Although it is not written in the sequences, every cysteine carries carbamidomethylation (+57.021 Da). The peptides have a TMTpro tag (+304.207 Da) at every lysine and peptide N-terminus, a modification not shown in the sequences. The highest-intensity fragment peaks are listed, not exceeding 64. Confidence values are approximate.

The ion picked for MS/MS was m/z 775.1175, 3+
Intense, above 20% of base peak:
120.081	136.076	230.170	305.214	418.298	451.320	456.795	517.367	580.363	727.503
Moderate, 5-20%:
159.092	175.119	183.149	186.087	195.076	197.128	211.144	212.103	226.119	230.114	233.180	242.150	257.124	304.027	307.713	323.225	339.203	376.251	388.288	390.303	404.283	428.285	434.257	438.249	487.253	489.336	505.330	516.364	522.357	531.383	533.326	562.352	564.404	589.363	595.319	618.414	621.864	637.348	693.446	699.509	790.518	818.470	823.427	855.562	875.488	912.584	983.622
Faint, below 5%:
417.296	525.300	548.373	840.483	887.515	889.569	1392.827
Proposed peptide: IVPLQGAQMLQM[Oxidation]LEK
Certainty: firm, 98%
Mods: oxidation on M12
Formula: C91[13C]14H181N21[15N]4O28S2
Calculated mass: 2322.3300 Da
Matched intensity: 47%
Taxon: Rattus norvegicus
Measured neutral mass: 2322.331 Da
Ion assignments: 451.320 (y1); 580.363 (y2); 693.446 (y3); 840.483 (y4); 418.298 (b1); 517.367 (b2); 727.503 (b4); 855.562 (b5); 912.584 (b6); 983.622 (b7); 562.352 (y2-H2O); 390.303 (a1); 699.509 (a4); 257.124 (int. QGA); 339.203 (int. PLQ); 595.319 (int. PLQGAQ); 305.214 (tag ion)

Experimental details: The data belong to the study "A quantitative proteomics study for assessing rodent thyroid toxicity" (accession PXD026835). The analysed material came from Rattus norvegicus. The sample: strain: Wistar (RjHan:WI), male; material: liver; fraction: 1. Cleavage enzyme: trypsin. Peptides were fragmented with HCD and the spectra were recorded on Q Exactive HF.